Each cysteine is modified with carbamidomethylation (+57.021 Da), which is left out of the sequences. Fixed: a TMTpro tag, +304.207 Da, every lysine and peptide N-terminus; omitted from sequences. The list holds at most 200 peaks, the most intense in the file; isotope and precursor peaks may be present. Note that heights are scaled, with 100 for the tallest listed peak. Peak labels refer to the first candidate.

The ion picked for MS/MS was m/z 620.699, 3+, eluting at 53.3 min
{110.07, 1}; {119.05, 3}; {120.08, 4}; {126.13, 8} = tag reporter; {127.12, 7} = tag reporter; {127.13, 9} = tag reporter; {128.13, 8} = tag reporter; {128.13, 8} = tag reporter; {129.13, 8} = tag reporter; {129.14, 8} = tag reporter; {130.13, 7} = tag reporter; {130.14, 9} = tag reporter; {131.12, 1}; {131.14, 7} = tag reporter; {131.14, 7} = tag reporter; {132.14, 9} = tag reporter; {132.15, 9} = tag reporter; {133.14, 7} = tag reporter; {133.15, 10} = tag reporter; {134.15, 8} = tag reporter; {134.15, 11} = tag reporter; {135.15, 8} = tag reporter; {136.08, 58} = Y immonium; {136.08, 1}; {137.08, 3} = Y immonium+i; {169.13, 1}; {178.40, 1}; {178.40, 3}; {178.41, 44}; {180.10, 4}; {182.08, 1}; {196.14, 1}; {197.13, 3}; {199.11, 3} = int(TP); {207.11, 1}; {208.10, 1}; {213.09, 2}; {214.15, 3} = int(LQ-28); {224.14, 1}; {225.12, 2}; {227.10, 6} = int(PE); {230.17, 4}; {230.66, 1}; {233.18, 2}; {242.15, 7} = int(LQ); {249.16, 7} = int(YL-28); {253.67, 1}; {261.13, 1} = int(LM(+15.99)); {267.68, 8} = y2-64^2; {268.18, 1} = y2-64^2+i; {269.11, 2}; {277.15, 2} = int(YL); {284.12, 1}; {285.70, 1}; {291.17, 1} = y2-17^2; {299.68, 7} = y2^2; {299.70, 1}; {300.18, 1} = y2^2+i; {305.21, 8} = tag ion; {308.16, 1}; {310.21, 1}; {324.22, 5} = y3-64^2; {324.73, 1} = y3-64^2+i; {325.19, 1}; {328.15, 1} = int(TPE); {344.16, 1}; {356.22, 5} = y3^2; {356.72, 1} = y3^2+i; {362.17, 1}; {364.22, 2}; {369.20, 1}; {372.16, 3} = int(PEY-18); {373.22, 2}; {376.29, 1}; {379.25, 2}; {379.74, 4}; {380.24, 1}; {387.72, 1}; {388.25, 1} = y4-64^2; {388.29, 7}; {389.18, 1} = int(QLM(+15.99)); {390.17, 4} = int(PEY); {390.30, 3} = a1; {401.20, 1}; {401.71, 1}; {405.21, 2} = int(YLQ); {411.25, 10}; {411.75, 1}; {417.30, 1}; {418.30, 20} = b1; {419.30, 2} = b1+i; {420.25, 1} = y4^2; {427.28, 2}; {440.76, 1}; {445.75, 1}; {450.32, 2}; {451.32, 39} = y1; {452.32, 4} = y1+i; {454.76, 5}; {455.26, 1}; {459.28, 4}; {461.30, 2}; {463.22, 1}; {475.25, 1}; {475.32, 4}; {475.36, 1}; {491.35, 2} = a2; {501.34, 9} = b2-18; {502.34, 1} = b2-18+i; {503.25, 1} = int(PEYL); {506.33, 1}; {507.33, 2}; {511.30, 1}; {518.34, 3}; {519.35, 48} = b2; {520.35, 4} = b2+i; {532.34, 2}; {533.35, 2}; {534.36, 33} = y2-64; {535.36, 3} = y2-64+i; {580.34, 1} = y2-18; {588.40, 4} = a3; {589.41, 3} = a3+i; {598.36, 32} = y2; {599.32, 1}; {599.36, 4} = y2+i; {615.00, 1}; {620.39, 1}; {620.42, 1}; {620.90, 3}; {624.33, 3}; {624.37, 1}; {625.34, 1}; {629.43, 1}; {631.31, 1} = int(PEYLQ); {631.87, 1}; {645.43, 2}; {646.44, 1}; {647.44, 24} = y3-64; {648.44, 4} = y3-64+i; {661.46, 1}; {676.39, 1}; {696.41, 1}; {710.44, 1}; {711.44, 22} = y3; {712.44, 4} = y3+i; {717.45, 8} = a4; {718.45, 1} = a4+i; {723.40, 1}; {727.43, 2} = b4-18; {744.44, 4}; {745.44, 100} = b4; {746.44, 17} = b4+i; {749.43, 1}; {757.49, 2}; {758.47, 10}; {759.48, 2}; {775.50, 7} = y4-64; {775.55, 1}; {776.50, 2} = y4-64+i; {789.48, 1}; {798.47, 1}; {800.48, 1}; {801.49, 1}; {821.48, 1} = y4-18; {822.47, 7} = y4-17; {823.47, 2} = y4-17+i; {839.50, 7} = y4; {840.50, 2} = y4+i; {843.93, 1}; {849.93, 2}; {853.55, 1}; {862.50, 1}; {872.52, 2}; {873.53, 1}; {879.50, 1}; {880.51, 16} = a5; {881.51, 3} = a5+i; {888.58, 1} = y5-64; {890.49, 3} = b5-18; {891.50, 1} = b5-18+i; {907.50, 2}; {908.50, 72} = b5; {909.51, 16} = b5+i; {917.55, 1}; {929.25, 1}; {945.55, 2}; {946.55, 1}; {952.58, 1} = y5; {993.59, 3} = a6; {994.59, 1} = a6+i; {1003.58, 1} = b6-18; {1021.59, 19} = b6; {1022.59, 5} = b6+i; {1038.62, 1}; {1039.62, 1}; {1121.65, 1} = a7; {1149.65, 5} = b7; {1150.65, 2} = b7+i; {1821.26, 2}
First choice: LTPEYLQLM(+15.99)K, 0.99
Modified residues: oxidation on M9 | Chemical formula: C73[13C]14H144N14[15N]4O23S | Calculated mass: 1859.0724 Da | From protein: Erlin-2 (ERLIN2, O94905) | Protein positions: 276-285

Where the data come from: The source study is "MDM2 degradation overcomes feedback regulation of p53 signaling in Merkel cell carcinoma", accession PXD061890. organism=Homo sapiens. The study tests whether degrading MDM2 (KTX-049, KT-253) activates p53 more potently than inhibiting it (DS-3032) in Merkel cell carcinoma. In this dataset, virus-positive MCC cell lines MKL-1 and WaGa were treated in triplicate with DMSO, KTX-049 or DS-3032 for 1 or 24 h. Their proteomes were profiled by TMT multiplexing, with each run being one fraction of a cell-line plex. The proteins had been digested by trypsin. MS2 spectra: HCD, acquired on Orbitrap Fusion Lumos.